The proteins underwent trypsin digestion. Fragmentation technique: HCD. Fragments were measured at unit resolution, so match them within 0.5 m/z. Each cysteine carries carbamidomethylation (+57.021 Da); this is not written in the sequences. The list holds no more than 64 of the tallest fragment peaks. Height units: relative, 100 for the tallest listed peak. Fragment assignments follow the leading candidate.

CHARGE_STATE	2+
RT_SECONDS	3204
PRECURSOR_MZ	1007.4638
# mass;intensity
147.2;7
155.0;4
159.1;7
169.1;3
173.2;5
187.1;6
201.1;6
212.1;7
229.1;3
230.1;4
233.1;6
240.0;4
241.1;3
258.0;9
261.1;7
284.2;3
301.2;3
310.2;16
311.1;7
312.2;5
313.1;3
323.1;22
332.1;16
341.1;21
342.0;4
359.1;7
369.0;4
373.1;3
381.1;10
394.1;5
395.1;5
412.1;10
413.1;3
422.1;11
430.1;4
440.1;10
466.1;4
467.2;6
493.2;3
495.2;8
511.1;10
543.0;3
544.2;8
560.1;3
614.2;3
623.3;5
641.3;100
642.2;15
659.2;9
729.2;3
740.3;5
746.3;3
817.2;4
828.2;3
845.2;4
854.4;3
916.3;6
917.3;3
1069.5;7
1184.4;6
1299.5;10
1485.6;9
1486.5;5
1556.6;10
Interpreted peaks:
147.2 y1
310.2 y2
381.1 y3
544.2 y4
641.3 y5
740.3 y6
854.4 y7
1069.5 y9
1184.4 y10
1299.5 y11
1485.6 y12
1556.6 y13
187.1 b2
258.0 b3
359.1 b4
623.3 y5-H2O
169.1 b2-H2O
240.0 b3-H2O
341.1 b4-H2O
440.1 b5-H2O
511.1 b6-H2O
230.1 a3
430.1 a5
642.2 y5 isotope
1486.5 y12 isotope
First choice: EGATVAWDDSQNVPYAYK (99%)
Modifications: none
Formula: C90H128N22O31
Matched intensity: 57%
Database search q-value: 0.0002
Order taken from the database: E1-G2, S10-Q11